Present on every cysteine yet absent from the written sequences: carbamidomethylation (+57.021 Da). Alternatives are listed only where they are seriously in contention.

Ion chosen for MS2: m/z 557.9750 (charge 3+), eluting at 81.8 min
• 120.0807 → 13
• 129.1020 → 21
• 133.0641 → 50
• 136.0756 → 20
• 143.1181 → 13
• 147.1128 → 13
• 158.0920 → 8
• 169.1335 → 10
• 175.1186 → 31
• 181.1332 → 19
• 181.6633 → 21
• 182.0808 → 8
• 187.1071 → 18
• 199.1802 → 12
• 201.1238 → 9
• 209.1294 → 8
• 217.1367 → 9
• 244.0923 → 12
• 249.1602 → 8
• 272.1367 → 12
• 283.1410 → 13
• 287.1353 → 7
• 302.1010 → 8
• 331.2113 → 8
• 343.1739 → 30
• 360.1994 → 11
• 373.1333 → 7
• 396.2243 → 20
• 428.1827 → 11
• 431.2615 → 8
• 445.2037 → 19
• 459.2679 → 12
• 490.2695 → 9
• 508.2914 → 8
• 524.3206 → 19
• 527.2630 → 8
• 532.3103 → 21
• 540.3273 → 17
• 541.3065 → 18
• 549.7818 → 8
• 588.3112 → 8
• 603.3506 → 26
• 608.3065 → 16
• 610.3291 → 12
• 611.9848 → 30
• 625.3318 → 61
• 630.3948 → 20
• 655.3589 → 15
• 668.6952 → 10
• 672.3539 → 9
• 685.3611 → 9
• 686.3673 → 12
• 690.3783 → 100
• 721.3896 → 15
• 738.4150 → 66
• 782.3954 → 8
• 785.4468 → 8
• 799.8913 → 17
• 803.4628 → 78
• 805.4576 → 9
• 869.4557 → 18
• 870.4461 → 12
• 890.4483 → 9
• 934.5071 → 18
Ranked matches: {"DVKPANIMISATNAVK": "99%"}
Mods: none; Monoisotopic mass: 1670.9025 Da; Intensity explained: 46%; Bond coverage: 8 of 15; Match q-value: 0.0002; Protein: Serine/threonine-protein kinase PknB (pknB, P9WI81); Residues the ladder does not order: D1-N6, N13-V15
Fragment matches: y7 = 690.3783 | y8 = 803.4628 | b7 = 738.4150 | b6 = 625.3318 | y6 = 603.3506 | y1-H2O = 129.1020 | y5 = 532.3103 | int(PANI) = 396.2243 | a2 = 187.1071 | b8 = 869.4557 | y9 = 934.5071 | b6-NH3 = 608.3065 | b7-NH3 = 721.3896 | y1 = 147.1128 | int(PAN) = 283.1410 | int(PANIM) = 527.2630 | y8-H2O = 785.4468 | y4 = 431.2615 | int(ATN) = 287.1353

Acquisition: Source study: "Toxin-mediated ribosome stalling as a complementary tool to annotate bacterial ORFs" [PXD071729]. The material is from Mycobacterium tuberculosis H37Rv. The protease here was trypsin. Spectrometer: Orbitrap Eclipse.